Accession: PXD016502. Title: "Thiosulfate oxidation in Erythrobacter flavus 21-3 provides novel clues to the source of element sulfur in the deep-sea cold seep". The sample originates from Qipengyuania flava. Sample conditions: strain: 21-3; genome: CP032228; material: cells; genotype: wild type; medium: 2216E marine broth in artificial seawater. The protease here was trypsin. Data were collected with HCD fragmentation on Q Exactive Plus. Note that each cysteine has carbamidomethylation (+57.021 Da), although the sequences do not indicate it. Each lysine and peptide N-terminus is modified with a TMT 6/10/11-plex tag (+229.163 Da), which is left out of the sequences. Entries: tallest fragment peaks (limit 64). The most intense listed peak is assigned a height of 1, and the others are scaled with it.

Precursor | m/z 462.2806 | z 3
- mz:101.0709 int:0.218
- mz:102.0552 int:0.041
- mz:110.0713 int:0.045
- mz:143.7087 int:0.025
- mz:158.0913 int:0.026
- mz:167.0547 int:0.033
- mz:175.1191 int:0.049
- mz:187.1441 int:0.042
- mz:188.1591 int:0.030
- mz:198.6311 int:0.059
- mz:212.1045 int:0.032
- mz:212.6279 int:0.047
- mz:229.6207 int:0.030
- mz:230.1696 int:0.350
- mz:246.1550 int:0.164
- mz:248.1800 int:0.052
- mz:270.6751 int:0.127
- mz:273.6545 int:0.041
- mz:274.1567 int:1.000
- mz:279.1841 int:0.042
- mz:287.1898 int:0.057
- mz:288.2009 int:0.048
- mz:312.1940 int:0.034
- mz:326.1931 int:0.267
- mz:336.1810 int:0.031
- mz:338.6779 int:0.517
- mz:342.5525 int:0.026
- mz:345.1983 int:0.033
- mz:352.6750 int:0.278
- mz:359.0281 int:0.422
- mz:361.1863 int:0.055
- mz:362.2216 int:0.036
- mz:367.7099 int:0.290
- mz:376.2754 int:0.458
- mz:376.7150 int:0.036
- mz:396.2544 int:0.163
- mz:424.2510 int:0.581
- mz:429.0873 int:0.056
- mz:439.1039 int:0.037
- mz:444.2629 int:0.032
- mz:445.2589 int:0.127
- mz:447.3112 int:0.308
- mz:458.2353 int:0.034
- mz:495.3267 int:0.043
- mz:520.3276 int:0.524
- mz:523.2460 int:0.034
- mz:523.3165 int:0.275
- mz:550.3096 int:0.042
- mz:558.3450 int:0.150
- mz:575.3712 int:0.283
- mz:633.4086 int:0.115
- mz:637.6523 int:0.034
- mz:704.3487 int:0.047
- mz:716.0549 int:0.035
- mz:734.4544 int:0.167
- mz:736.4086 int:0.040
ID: GHVQTLGSK
P(correct): 99%
Mods: only the fixed ones; Chemical formula: C55[13C]8H107N15[15N]2O17; Monoisotopic mass: 1383.8240 Da; Error: -2.9 ppm; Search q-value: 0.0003
Assigned peaks:
mz,ion
101.07,imm. Q
110.07,imm. H
212.63,b2^2
230.17,tag ion
287.19,b1
326.19,b4^2
367.71,b5-H2O^2
376.28,y1
376.72,b5^2
396.25,a2
424.25,b2
495.33,a3
520.33,y3
523.32,b3
633.41,y4
734.45,y5